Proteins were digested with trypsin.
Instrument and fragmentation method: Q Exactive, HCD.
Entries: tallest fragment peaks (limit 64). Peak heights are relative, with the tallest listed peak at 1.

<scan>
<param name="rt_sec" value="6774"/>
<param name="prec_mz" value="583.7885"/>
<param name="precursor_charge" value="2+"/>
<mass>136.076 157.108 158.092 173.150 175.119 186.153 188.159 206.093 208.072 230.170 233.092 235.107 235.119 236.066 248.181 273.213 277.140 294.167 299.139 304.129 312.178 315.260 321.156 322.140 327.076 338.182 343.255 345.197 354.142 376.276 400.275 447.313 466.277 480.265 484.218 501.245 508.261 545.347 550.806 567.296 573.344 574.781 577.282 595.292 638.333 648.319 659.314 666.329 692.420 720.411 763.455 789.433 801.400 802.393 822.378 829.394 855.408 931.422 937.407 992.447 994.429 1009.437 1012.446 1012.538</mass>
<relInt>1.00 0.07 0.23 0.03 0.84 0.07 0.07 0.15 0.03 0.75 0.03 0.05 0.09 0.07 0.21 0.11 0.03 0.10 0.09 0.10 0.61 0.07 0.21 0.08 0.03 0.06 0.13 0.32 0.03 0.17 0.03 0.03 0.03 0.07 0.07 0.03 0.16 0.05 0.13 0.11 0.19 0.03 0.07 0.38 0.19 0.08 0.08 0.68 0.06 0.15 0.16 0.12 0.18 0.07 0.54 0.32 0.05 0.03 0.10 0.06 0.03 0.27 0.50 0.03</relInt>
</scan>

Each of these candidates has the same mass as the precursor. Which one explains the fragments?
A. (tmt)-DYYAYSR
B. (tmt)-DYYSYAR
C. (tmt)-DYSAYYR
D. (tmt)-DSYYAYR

C, peptide (tmt)-DYSAYYR.

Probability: 99%
Assigned peaks:
  136.076 immonium Y
  157.108 y1-H2O+
  158.092 y1-NH3+
  175.119 y1+
  230.170 intact tag
  235.107 int(AY)
  304.129 int(YSA-H2O)
  321.156 y2-NH3+
  322.140 int(YSA)
  338.182 y2+
  345.197 b1+
  480.265 a2+
  484.218 y3-NH3+
  501.245 y3+
  508.261 b2+
  567.296 a3+
  574.781 parent-H2O++
  577.282 b3-H2O+
  595.292 b3+
  638.333 a4+
  648.319 b4-H2O+
  659.314 y5+
  666.329 b4+
  801.400 a5+
  822.378 y6+
  829.394 b5+
  992.447 b6+